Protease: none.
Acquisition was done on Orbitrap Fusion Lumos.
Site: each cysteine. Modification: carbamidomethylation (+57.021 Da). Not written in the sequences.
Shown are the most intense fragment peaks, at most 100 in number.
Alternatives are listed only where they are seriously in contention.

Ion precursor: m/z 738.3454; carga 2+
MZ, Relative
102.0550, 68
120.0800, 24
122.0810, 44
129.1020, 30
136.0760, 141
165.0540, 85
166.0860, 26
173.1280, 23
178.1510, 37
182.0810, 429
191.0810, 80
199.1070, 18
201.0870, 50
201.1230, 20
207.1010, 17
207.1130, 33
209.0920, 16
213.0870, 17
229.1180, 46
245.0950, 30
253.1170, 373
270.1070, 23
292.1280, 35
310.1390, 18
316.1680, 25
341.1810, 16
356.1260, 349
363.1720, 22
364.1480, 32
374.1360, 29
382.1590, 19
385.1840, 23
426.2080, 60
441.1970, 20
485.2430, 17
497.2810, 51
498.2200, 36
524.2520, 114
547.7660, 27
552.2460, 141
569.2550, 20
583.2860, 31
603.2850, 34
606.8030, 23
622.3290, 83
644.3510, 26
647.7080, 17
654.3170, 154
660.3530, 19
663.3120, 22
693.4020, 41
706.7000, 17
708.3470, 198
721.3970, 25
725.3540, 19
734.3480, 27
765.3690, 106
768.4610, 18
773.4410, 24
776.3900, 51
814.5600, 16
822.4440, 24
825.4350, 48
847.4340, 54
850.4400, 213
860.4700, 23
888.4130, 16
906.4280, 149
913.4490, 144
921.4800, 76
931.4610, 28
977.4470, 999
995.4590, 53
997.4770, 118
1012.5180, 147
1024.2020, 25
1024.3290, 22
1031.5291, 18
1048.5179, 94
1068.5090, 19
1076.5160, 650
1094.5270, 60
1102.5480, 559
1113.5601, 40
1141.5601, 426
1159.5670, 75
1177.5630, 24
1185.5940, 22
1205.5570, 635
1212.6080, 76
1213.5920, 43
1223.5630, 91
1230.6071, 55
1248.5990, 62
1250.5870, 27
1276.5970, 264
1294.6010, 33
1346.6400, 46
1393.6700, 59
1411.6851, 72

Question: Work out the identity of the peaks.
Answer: 102.06 a1 | 136.08 immonium Y | 182.08 y1 | 199.11 a2 | 201.09 internal EA | 201.12 internal VE-CO | 209.09 b2-H2O | 213.09 internal PD | 229.12 internal VE | 245.10 internal PM[Oxidation] | 253.12 y2 | 270.11 internal GPD | 310.14 b3-CH4SO | 356.13 b3-H2O | 364.15 y3-H2O | 374.14 b3 | 382.16 y3 | 426.21 internal RGPD | 441.20 internal PDVE | 547.77 b10++ | 552.25 b5-H2O | 603.29 b11-H2O++ | 622.33 internal PVRGPD | 708.35 b6-H2O | 765.37 b7-H2O | 888.41 y8-H2O | 906.43 y8 | 931.46 b9-CH4SO | 977.45 b9-H2O | 995.46 b9 | 1076.52 b10-H2O | 1094.53 b10 | 1102.55 y10 | 1159.57 b11-CH4SO | 1205.56 b11-H2O | 1223.56 b11 | 1230.61 b12-CH4SO | 1276.60 b12-H2O | 1294.60 b12 | 1346.64 y12

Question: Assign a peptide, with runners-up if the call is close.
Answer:
  EPM[Oxidation]PVRGPDVEAY [0.99]

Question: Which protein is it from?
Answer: Transmembrane protein 9B (TMEM9B, Q9NQ34, Homo sapiens), residues 73 to 85.

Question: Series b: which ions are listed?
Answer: b3, b9, b10, b11 and b12.